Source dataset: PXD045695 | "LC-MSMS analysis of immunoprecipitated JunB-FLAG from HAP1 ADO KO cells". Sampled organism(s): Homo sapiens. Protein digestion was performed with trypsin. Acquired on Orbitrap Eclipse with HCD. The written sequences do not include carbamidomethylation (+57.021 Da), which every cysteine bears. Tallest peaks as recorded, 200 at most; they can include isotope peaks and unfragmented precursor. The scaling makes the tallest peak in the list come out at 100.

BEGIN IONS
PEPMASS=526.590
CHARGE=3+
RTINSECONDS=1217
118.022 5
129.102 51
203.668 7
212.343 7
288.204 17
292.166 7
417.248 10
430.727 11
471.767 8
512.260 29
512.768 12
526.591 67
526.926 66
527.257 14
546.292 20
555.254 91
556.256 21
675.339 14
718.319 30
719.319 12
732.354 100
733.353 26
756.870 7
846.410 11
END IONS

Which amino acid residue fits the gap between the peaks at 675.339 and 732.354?
A residue mass of 57.021, that of glycine (G), matches the observed gap of 57.015.

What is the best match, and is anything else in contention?
GERPDYKGEEELR (confident)

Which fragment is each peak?
288.204 [y2+]; 417.248 [y3+]; 546.292 [y4+]; 675.339 [y5+]; 732.354 [y6+]; 430.727 [y7++]; 512.260 [y8++]; 555.254 [b5+]; 718.319 [b6+]; 846.410 [b7+]; 527.257 [a5+]; 526.591 [parent+++]; 292.166 [YK internal]; 526.926 [parent+++ 13C]; 556.256 [b5+ 13C]; 719.319 [b6+ 13C]; 733.353 [y6+ 13C]

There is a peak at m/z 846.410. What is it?
m/z 846.410 is due to b7+, that is, the first 7 residues (GERPDYK), charge 1+.

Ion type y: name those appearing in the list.
y2, y3, y4, y5, y6, y7 and y8.

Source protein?
Serine/arginine repetitive matrix protein 2 (SRRM2, Q9UQ35), residues 31 to 43.